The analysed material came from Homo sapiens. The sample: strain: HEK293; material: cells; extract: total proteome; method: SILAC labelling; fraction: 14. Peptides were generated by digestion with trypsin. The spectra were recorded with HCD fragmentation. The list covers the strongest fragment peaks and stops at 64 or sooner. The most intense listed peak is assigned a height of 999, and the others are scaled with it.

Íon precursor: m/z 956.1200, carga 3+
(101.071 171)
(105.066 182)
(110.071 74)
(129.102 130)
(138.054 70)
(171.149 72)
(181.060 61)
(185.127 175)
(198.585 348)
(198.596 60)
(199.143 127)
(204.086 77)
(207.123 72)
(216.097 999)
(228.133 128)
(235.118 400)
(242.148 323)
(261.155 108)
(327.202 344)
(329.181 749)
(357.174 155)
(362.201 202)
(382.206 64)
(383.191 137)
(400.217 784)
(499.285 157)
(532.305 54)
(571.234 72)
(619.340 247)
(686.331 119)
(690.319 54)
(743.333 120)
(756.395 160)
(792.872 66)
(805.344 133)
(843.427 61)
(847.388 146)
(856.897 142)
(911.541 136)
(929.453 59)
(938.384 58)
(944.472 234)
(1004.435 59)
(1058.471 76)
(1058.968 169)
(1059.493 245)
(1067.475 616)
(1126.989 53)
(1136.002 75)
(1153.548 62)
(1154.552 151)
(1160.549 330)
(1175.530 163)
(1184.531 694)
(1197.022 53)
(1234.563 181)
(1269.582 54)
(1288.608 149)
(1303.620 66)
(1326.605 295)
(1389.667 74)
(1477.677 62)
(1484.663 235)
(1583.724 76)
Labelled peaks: 261.155 -> y2 +NK; 362.201 -> y3 +T; 532.305 -> y5 +GI; 619.340 -> y6 +S; 756.395 -> y7 +H; 843.427 -> y8 +S; 944.472 -> y9 +T; 1059.493 -> y10 +D; 1160.549 -> y11 +T; 1288.608 -> y12 +Q; 1067.475 -> y20 2+; 1136.002 -> y21 2+ +H; 1184.531 -> y22 2+ +P; 1269.582 -> y24 2+ +AV; 216.097 -> b2 +SQ; 329.181 -> b3 +L; 400.217 -> b4 +A; 499.285 -> b5 +V; 1303.620 -> b12; 1477.677 -> b14 +SS; 129.102 -> y1-H2O; 686.331 -> y13-H2O 2+; 1058.471 -> y20-H2O 2+; 1058.968 -> y20-NH3 2+; 1126.989 -> y21-H2O 2+; 1175.530 -> y22-H2O 2+; 382.206 -> b4-H2O; 383.191 -> b4-NH3; 185.127 -> LA internal; 207.123 -> PH-CO internal; 235.118 -> PH internal; 242.148 -> QL internal; 571.234 -> PETQD internal; 690.319 -> PHPETQ internal; 101.071 -> Q immonium; 110.071 -> H immonium
Top hit: SQLAVPHPETQDSSTQTDTSHSGITNK
P(correct): 0.99
Theoretical neutral mass: 2865.3377 Da
Mass error: +0.2 ppm
Taxon: Homo sapiens
Neutral mass: 2865.338 Da
Order not fixed by the main ion series: S1-Q2, P8-D12, G23-I24, N26-K27